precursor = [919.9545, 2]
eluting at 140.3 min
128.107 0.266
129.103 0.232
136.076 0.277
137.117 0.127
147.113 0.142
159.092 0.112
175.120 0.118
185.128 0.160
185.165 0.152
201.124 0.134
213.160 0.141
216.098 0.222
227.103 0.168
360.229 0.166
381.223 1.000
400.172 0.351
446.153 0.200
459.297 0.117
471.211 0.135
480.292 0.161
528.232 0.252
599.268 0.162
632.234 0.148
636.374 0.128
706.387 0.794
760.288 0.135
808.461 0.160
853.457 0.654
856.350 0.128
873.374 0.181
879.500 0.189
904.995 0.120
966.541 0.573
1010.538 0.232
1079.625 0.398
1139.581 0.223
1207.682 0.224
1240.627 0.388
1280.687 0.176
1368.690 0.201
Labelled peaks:
mz,ion
128.107,a1
129.103,y1-H2O
147.113,y1
400.172,b3
471.211,b4
528.232,b5
599.268,b6
636.374,y5
808.461,y7
879.500,y8
1010.538,y9
1139.581,y10
1240.627,y11
1368.690,y13
Sequence: [+42.0106]-LEDAGATEMATAFQTLK
Confidence in the match: probable
Modifications: acetylation on the N-terminus; Elemental formula: C79H127N19O29S; Mass error: +9.6 ppm; Share of listed intensity explained: 31%; Neutral mass: 1837.894 Da; Order taken from the database: L1-D3, T11-A12, F13-L16

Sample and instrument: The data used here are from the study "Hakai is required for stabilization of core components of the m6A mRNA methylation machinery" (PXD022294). This sample is of Drosophila melanogaster origin. Sample conditions: strain: S2R+; material: cells; silac mix: Hakai knockdown (heavy) vs lacZ control knockdown (light), forward. The digest was prepared with trypsin. Tandem mass spectra were obtained on Q Exactive Plus by means of HCD fragmentation.